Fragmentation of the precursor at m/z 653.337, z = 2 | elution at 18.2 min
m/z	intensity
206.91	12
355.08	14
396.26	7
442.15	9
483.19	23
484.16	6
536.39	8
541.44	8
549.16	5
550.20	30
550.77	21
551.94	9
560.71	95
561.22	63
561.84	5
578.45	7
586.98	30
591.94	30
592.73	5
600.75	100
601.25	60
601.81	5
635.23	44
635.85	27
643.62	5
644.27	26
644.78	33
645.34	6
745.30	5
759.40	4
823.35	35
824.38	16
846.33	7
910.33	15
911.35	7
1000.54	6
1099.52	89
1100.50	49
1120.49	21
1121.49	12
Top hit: GQPLSPEKYVTS (prob. 99%)
PTMs: none
Formula: C58H92N14O20
Explained intensity: 57%
Bond coverage: 6 of 11
Observed mass: 1304.659 Da
Fragment matches: 206.91 [y2+] | 396.26 [b4+] | 483.19 [b5+] | 484.16 [b5+ 13C] | 550.20 [b10++] | 560.71 [y10++] | 600.75 [b11++] | 644.27 [parent-H2O++] | 823.35 [y7+] | 824.38 [y7+ 13C] | 910.33 [y8+] | 911.35 [y8+ 13C] | 1000.54 [b9+] | 1099.52 [b10+] | 1100.50 [b10+ 13C] | 1120.49 [y10+] | 1121.49 [y10+ 13C]

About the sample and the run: Source species: Homo sapiens. Proteins were subjected to digestion with trypsin. Instrument used: LTQ Orbitrap Velos. Expect fragment mass errors of up to 0.5 m/z.